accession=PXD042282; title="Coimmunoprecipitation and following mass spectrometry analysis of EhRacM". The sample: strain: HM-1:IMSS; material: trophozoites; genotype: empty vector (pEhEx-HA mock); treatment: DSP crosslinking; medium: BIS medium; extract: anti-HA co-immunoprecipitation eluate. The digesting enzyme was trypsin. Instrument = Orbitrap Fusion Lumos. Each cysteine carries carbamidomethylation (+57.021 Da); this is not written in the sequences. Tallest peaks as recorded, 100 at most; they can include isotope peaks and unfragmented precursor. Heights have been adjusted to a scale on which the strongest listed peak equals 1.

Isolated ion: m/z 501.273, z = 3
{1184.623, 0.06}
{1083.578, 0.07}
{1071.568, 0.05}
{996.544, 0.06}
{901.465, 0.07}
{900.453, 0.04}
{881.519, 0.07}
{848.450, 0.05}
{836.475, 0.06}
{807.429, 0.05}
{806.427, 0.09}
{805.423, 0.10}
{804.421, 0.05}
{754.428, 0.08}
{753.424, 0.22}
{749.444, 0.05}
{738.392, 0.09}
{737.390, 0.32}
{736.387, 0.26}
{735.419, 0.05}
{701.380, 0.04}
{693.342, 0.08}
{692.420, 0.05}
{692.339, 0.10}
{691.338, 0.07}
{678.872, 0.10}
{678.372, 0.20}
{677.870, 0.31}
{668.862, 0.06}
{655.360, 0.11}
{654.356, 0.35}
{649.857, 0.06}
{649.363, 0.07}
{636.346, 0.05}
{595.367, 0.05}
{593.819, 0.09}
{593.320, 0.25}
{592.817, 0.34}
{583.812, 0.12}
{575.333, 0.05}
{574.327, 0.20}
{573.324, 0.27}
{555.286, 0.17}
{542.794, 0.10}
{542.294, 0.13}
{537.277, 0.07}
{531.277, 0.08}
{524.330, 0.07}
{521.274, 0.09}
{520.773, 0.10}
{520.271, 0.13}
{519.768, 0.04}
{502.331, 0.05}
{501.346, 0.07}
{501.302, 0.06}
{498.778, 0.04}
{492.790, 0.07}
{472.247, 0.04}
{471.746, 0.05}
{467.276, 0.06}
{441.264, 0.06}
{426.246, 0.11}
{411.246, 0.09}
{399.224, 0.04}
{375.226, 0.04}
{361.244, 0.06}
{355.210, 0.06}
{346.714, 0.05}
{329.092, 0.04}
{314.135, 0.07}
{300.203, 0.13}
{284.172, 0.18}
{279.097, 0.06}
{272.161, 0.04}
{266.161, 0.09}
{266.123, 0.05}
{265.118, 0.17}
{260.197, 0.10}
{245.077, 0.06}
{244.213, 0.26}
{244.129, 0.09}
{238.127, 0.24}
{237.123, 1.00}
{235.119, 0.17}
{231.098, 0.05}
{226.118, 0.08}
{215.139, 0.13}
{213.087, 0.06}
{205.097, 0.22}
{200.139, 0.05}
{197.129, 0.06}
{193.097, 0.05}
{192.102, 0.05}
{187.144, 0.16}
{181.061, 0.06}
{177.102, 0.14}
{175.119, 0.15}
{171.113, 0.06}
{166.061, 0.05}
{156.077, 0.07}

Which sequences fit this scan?
FGITSDKVVEAAHK (confidence 0.99)

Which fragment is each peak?
ion	m/z
y6	654.356
y11²⁺	592.817
y13²⁺	677.870
y11²⁺ M+1	593.320
b2	205.097
y7	753.424
y13²⁺ M+1	678.372
y2	284.172
y5	555.286
a2	177.102
y10²⁺	542.294
y11-H2O²⁺	583.812
y6 M+1	655.360
y4	426.246
y13²⁺ M+2	678.872
y10²⁺ M+1	542.794
y2-H2O	266.161
y11²⁺ M+2	593.819
y7 M+1	754.428
y10	1083.578
y12²⁺	649.363
y5-H2O	537.277
y8	881.519
y9	996.544
y8²⁺	441.264
y13-H2O²⁺	668.862
y3	355.210
y11	1184.623
y6-H2O	636.346
y7-H2O	735.419
b8	848.450
internal-VVEA	399.224
internal-GIT	272.161
y9²⁺	498.778

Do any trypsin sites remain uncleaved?
1: after K7.

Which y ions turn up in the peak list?
y2, y3, y4, y5, y6, y7, y8, y9, y10, y11, y12 and y13.

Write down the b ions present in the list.
b2 and b8.